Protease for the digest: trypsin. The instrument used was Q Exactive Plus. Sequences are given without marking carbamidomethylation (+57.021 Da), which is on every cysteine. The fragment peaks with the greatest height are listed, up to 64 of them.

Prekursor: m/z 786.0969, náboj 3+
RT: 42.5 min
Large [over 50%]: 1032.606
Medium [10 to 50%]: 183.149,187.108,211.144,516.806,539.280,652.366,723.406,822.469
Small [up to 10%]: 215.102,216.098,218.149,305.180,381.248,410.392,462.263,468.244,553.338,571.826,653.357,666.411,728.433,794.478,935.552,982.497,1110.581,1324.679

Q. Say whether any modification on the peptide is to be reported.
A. None to report.

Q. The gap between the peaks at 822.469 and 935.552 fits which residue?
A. Difference 113.083, in line with leucine or isoleucine (L/I) (residue mass 113.084).

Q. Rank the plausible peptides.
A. DVKPILQEEGSQPIVAIAYSAK
Est. probability: 99%

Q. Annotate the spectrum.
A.
y2: 218.149
y3: 305.180
y4: 468.244
y5: 539.280
y6: 652.366
y7: 723.406
y8: 822.469
y9: 935.552
y10: 1032.606
y10^2: 516.806
b2: 215.102
b5: 553.338
b6: 666.411
b7: 794.478
b8^2: 462.263
b12: 1324.679
y11-18^2: 571.826
a2: 187.108
internal-PI-28: 183.149
internal-PI: 211.144
internal-SQ: 216.098
internal-PIVA: 381.248

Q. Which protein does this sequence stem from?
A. Protein farnesyltransferase/geranylgeranyltransferase type-1 subunit alpha (NEZAVI_LOCUS1164, A0A9P0H2A9), residues 25 to 46.